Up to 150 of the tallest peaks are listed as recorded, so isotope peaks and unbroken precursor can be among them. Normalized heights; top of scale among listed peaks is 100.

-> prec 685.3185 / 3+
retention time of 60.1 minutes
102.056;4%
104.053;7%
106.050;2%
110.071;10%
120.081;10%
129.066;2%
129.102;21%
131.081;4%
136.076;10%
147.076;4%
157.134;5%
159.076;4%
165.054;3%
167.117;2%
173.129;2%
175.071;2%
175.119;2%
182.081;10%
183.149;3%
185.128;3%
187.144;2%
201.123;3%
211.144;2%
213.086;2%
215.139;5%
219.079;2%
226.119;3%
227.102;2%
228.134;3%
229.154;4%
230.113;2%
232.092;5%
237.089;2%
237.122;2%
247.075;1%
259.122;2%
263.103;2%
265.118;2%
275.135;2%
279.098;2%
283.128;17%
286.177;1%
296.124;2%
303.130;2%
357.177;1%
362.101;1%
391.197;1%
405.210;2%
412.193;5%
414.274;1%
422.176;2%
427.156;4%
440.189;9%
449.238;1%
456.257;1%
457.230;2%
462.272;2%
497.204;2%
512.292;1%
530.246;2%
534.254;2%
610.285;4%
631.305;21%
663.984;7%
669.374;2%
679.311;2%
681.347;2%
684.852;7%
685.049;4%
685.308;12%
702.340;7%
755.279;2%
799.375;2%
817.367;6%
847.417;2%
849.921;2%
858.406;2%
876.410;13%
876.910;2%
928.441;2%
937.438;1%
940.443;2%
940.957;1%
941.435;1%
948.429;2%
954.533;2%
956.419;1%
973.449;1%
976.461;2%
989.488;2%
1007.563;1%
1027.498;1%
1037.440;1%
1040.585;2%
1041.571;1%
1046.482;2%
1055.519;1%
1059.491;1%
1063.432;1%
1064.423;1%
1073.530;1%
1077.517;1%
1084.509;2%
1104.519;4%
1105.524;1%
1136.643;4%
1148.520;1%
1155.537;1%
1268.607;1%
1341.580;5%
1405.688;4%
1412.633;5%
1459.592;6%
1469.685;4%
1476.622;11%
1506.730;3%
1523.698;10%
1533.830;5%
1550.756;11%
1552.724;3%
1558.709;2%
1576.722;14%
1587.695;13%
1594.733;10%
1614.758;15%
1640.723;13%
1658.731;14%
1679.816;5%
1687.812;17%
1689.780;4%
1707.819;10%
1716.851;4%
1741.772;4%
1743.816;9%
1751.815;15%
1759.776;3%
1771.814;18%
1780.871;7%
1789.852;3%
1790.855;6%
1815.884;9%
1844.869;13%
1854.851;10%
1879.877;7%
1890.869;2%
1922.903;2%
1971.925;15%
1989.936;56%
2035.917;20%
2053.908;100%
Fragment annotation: 102.06 imm(E), 104.05 imm(M), 110.07 imm(H), 136.08 imm(Y), 147.08 a2, 175.07 b2, 182.08 y1, 232.09 b3, 265.12 y2-H2O, 275.14 a4, 283.13 y2, 286.18 ALT internal, 303.13 b4, 412.19 a5, 414.27 KALT internal, 422.18 b5-H2O, 440.19 b5, 449.24 y4-H2O, 663.98 precursor-CH4SO(3+), 679.31 precursor-H2O(3+), 799.38 y14-NH3(2+), 876.41 y15(2+), 876.91 y15(2+) iso1, 940.44 y17(2+), 1459.59 b14, 1523.70 b15-CH4SO, 1550.76 y14-CH4SO, 1587.70 b15, 1594.73 b16-CH4SO, 1614.76 y14, 1640.72 b16-H2O, 1658.73 b16, 1687.81 y15-CH4SO, 1707.82 b17-CH4SO, 1743.82 a17, 1751.82 y15, 1771.81 b17, 1815.88 y17-CH4SO, 1854.85 b18-H2O, 1879.88 y17
Peptide call: SSGAHGEEGSARM(ox)WKALTY (good)
Mods: oxidation on M13 | Molecular formula: C87H132N26O30S | Precursor mass error: +0.6 ppm | Intensity explained: 36% | Bond coverage: 9 of 18 | Protein's organism: Mus musculus | Order taken from the database: G6-W14

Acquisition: The sample material stems from Mus musculus. No enzymatic digestion preceded the measurement of these peptides. Data acquired on Q Exactive.